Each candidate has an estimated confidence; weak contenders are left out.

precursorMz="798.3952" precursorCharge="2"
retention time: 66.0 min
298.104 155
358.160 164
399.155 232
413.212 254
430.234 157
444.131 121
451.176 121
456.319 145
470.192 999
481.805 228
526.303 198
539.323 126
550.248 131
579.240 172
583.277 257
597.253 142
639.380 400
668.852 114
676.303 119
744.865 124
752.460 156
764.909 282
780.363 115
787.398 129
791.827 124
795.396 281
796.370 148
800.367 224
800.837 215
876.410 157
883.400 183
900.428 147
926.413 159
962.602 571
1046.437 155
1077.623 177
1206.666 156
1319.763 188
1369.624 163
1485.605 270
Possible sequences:
* LINDTLDDLIATC(+47.98)K, more likely than not
Peak annotations:
298.104 155 y2+
358.160 164 ?
399.155 232 y3+
413.212 254 ?
430.234 157 ?
444.131 121 ?
451.176 121 ?
456.319 145 ?
470.192 999 y4+
481.805 228 ?
526.303 198 ?
539.323 126 ?
550.248 131 ?
579.240 172 ?
583.277 257 y5+
597.253 142 ?
639.380 400 ?
668.852 114 ?
676.303 119 y12-H2O++
744.865 124 ?
752.460 156 ?
764.909 282 ?
780.363 115 ?
787.398 129 ?
791.827 124 ?
795.396 281 ?
796.370 148 ?
800.367 224 ?
800.837 215 ?
876.410 157 ?
883.400 183 b8-NH3+
900.428 147 b8+
926.413 159 y8+
962.602 571 ?
1046.437 155 ?
1077.623 177 ?
1206.666 156 ?
1319.763 188 ?
1369.624 163 y12+
1485.605 270 ?

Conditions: The sample comes from Arabidopsis thaliana. Recorded for this sample: extract: IgG bead affinity purification, in-gel tryptic digest. Enzyme: trypsin. Instrument of acquisition: maXis.